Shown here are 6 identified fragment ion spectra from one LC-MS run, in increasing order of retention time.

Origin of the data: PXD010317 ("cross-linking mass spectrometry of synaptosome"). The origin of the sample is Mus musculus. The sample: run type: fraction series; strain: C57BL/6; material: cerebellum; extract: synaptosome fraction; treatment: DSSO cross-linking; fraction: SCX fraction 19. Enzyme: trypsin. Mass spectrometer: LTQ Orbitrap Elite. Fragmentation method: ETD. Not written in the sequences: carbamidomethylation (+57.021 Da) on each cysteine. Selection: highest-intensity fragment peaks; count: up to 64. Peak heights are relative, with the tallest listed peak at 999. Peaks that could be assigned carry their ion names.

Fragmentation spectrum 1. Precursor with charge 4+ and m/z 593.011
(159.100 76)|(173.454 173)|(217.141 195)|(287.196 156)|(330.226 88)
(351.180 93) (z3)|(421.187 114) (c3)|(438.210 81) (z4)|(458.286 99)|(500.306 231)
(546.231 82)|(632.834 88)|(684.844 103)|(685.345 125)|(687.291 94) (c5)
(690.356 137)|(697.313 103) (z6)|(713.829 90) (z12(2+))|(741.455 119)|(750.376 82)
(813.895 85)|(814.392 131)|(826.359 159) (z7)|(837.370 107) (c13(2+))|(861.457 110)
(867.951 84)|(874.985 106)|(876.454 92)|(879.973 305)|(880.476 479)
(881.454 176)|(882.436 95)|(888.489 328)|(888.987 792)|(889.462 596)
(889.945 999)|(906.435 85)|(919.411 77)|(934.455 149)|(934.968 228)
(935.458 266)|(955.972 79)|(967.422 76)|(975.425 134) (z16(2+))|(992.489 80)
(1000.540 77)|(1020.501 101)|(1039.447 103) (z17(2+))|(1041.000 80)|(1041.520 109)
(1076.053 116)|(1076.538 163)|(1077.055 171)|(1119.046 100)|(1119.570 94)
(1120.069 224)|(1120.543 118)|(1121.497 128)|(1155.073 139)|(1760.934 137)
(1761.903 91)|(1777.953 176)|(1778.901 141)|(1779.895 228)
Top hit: QM[Oxidation]QEHEQDSELREQMSGYK (90%)
Elemental formula: C95H149N29O38S2 | Bond coverage: 8 of 18 | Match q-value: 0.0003

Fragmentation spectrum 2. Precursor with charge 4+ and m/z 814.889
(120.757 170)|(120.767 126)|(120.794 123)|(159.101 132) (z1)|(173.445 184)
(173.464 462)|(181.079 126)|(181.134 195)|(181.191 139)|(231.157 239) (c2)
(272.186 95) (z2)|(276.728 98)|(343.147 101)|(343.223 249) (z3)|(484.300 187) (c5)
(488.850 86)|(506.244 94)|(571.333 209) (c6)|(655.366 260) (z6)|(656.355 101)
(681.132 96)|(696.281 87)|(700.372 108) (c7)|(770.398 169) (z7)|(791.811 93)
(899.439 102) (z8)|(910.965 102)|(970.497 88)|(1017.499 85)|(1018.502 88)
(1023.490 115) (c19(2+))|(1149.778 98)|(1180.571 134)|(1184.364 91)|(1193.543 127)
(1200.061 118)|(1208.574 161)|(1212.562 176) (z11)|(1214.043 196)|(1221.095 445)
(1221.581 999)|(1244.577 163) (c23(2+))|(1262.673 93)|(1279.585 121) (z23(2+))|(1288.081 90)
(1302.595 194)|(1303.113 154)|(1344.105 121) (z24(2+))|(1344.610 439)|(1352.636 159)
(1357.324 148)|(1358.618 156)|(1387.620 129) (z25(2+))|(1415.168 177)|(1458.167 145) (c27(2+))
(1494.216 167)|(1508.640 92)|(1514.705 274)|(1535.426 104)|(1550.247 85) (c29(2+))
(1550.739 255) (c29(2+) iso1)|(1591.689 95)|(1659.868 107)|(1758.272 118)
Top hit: RGVPGSEHAPPPSSWYPEPEPSEDQPSALR (90%)
Elemental formula: C143H210N40O48 | Bond coverage: 11 of 29 | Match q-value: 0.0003

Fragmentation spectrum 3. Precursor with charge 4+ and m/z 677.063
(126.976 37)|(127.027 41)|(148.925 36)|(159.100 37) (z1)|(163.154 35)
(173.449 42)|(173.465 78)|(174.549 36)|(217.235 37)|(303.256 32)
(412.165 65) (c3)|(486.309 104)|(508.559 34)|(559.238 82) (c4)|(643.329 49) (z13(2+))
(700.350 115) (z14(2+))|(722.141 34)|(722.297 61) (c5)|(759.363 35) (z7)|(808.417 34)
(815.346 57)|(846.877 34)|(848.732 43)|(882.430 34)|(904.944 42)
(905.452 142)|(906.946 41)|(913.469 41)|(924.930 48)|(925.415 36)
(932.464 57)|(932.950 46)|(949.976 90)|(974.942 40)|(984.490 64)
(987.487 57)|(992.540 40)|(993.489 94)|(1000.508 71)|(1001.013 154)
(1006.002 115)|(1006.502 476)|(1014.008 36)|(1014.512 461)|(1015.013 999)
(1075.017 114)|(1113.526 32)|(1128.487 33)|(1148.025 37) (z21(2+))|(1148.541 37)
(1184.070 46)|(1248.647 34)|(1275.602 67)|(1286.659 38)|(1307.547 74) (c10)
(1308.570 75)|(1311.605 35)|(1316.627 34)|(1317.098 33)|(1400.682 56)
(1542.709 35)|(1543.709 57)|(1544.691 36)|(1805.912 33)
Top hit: FSCFYHYAVDNLGADAVATGHYAR (90%)
Elemental formula: C122H169N33O36S | Bond coverage: 7 of 23 | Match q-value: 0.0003

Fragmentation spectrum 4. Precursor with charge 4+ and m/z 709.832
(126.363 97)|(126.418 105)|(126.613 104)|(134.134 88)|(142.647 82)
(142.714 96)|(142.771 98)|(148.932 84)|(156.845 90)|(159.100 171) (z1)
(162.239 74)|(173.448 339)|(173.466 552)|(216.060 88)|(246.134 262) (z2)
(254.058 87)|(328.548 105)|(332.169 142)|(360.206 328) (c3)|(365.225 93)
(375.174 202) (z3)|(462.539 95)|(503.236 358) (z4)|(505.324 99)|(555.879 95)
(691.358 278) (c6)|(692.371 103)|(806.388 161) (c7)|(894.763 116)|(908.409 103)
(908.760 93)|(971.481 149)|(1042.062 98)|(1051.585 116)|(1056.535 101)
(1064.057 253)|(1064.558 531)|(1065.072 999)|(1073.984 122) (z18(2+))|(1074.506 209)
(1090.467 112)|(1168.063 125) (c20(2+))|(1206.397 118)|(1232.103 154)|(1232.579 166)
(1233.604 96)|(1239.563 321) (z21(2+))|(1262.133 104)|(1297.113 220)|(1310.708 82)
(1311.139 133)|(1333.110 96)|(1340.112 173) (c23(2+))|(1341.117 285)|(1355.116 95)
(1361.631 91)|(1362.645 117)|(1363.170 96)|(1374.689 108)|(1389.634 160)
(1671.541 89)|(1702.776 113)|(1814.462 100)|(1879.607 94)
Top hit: VGWFPSDCLEEVANRSQEGRQESR (90%)
Elemental formula: C118H182N38O42S | Bond coverage: 7 of 23 | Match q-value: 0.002

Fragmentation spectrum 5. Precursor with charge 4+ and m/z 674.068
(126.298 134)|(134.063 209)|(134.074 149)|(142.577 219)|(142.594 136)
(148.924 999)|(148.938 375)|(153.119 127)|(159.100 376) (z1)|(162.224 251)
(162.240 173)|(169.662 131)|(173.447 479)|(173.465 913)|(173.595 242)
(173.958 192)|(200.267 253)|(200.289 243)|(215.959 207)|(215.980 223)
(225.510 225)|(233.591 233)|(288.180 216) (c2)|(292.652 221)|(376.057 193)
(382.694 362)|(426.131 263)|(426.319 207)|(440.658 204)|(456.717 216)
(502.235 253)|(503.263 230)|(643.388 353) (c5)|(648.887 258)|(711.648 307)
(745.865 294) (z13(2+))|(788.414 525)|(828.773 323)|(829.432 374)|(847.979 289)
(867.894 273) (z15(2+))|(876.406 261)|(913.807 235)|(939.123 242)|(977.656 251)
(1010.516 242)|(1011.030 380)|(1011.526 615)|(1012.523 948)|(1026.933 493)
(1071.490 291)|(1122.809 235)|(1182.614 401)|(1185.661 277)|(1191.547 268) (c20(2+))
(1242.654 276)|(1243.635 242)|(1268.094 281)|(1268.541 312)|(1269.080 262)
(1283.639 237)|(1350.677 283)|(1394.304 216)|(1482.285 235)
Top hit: RNLLEDDSDEEEDFFLRGPSGPR (85%)
Elemental formula: C114H173N33O43 | Bond coverage: 6 of 22 | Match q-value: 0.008

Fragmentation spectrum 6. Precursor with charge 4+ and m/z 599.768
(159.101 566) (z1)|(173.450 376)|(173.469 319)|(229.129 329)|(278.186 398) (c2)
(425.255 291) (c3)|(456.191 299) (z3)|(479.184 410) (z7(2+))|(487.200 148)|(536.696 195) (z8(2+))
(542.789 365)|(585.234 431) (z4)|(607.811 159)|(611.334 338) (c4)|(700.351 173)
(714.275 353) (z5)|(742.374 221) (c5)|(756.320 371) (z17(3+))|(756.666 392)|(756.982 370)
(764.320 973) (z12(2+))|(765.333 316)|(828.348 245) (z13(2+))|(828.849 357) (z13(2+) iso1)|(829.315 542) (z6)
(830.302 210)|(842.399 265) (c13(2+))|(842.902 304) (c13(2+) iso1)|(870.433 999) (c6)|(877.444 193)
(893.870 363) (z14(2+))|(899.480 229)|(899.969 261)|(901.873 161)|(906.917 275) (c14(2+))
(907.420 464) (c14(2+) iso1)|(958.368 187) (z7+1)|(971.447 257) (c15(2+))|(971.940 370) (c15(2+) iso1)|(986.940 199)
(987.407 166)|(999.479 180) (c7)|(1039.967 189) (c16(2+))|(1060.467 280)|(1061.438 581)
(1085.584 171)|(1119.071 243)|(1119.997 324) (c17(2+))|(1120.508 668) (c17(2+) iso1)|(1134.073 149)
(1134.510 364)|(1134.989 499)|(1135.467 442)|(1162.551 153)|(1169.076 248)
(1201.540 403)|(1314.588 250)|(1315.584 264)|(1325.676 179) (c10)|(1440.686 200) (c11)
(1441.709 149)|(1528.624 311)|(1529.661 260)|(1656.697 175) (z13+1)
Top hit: LFFWMQEPKTDQDEEHCR (99%)
Elemental formula: C105H150N28O33S2 | Bond coverage: 15 of 17 | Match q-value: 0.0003